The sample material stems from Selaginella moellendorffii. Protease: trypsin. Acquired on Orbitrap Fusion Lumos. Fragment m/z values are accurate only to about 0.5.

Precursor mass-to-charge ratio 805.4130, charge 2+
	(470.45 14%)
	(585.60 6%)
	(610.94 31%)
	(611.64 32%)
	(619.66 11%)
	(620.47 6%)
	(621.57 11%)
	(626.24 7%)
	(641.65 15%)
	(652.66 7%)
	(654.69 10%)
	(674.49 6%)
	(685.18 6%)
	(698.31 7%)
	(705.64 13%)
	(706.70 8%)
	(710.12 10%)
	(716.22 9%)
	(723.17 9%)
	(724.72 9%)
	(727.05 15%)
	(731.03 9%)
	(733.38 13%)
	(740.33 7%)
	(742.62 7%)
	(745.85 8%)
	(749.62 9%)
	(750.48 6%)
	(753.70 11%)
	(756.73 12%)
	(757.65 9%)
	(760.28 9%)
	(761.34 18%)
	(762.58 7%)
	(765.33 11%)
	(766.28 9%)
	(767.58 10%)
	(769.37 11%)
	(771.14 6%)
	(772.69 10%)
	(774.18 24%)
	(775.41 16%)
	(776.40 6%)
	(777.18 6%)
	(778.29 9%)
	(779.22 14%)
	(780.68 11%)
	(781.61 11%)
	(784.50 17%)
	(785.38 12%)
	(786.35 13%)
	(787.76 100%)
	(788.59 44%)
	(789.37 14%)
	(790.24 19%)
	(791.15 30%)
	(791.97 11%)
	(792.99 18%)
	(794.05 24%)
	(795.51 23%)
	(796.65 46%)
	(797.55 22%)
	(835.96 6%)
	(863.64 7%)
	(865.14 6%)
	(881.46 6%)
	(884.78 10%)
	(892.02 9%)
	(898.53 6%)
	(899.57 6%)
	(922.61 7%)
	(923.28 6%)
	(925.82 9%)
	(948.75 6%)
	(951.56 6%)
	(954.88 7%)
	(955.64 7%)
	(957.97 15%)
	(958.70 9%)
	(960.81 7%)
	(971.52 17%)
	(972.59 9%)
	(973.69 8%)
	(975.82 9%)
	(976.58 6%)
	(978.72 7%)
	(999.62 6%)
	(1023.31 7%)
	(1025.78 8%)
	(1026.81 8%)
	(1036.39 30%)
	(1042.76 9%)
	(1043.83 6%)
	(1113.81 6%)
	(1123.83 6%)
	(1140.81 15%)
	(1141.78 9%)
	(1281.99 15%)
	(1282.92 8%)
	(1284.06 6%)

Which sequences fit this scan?
- SIQPAAAASDIDPPTR - almost certain

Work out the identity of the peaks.
470.45 is y4; 585.60 is y5; 971.52 is y9; 1042.76 is y10; 1113.81 is y11; 1281.99 is y13; 641.65 is y13++; 705.64 is y14++; 1025.78 is b11; 1140.81 is b12; 795.51 is y7-H2O; 621.57 is b7-H2O; 611.64 is a7; 796.65 is parent-H2O++; 972.59 is y9 isotope; 1043.83 is y10 isotope; 1141.78 is b12 isotope; 1282.92 is y13 isotope

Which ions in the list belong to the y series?
y4, y5, y9, y10, y11, y13 and y14.

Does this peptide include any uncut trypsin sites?
Missed cleavages: none.

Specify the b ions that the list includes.
b11 and b12.

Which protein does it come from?
BAHD family acyltransferase, clade I (SELMODRAFT_439750, D8R708), residues 14 to 29 (other genes whose proteins hold it: 1).